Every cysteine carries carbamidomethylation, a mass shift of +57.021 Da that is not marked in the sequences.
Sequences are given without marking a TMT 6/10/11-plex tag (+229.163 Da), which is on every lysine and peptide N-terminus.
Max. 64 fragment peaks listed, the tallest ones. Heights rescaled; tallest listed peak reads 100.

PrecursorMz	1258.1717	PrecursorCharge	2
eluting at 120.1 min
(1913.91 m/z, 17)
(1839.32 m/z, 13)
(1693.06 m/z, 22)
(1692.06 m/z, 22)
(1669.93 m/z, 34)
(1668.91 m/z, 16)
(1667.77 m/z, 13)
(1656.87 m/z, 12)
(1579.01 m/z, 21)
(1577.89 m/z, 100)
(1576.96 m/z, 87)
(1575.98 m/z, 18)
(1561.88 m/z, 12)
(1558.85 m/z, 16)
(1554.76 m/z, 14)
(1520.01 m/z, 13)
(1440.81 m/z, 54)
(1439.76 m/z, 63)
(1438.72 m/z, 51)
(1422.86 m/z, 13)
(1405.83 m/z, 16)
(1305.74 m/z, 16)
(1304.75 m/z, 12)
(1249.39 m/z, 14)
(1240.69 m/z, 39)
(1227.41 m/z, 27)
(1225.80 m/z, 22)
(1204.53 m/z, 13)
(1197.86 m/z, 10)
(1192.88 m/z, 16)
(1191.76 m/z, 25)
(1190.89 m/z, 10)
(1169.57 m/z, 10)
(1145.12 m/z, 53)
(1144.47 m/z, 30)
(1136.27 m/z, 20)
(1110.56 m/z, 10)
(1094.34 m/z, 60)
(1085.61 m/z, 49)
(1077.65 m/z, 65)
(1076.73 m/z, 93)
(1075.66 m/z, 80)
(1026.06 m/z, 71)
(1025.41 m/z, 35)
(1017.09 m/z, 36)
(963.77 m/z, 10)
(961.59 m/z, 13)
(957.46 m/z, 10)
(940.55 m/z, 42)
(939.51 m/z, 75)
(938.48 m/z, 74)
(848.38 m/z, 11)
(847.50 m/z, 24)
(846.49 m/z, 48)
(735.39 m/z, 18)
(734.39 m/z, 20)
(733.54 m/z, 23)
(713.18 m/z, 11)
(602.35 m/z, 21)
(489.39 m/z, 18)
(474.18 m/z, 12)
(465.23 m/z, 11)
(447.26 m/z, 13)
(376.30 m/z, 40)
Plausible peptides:
  THPNFNGNTLDNDIMLIK (prob. 99%)
Modifications: only the fixed ones; Elemental formula: C105[13C]8H181N27[15N]2O33S; Calculated monoisotopic mass: 2514.3306 Da; Intensity explained: 21%; Protein: Trypsin (P00761); Residues: 80-97; Organism: Sus scrofa; Peptide ends: one end was not made by the enzyme
Peaks accounted for: y1 +K at 376.30 | y2 +I at 489.39 | y3 +L at 602.35 | y4 +M at 733.54 | y5 +I at 846.49 | y6 +D at 961.59 | y7 +N at 1075.66 | y8 +D at 1190.89 | y12 at 1575.98 | b12 at 1554.76 | b13 +D at 1669.93 | b15 +IM at 1913.91 | b15++ at 957.46 | y12-NH3 at 1558.85 | prec-H2O++ at 1249.39 | y5 M+1 at 847.50

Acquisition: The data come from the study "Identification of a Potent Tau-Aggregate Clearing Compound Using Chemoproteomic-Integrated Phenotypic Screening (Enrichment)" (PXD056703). In terms of species, the sample is from Homo sapiens. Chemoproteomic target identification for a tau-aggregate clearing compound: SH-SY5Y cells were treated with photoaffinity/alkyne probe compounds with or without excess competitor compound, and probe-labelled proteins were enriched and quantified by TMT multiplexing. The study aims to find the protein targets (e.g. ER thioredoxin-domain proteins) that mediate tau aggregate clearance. The sample: strain: SH-SY5Y; material: cell lysate; extract: streptavidin enrichment of probe-labelled proteins. Peptides were produced with trypsin as the protease. These are CID spectra acquired on Orbitrap Fusion Lumos. Fragment m/z values are accurate only to about 0.5.